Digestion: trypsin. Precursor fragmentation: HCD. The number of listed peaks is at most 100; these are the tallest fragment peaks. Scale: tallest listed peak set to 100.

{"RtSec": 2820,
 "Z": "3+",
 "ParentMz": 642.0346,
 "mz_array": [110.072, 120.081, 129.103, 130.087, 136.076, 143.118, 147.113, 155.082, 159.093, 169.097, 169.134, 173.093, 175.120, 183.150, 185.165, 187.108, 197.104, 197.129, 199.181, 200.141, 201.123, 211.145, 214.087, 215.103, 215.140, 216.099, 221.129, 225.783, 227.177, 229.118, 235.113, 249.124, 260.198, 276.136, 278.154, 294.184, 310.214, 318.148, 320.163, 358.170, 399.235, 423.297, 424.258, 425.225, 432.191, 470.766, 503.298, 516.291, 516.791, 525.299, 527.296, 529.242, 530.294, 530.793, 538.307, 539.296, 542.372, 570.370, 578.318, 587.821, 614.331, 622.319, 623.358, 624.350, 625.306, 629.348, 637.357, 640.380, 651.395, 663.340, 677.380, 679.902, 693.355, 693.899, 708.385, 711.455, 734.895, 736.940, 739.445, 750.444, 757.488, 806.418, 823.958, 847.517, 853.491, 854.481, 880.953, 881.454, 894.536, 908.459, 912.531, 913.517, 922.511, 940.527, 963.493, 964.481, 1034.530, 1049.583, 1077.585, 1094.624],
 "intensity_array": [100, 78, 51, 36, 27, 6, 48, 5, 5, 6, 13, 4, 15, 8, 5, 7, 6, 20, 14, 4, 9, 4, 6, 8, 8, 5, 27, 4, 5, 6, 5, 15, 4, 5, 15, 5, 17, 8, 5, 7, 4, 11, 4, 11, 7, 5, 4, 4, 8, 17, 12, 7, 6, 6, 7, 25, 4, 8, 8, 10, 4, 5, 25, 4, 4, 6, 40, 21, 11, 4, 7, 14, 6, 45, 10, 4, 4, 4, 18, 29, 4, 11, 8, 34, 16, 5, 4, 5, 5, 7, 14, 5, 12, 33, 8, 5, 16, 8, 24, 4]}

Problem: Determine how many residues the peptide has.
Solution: It has 16 residues.

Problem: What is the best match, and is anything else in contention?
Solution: RLEQLVNSHPVILFMK
P(correct): 0.99

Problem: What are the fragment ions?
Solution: 110.072 -> imm(H), 120.081 -> imm(F), 129.103 -> y1-H2O, 130.087 -> y1-NH3, 147.113 -> y1, 169.134 -> PV-CO internal, 197.129 -> PV internal, 199.181 -> IL-CO internal, 227.177 -> IL internal, 278.154 -> y2, 310.214 -> PVI internal, 399.235 -> b3, 423.297 -> PVIL internal, 424.258 -> y7++, 425.225 -> y3, 470.766 -> b8++, 527.296 -> b4, 530.294 -> b9-H2O++, 530.793 -> b9-H2O++ isotope, 538.307 -> y4, 539.296 -> b9++, 570.370 -> PVILF internal, 587.821 -> b10++, 623.358 -> b5-NH3, 637.357 -> b11++, 640.380 -> b5, 651.395 -> y5, 693.899 -> b12++, 711.455 -> a6, 739.445 -> b6, 847.517 -> y7, 853.491 -> b7, 912.531 -> a8, 922.511 -> b8-H2O, 940.527 -> b8, 1049.583 -> a9, 1077.585 -> b9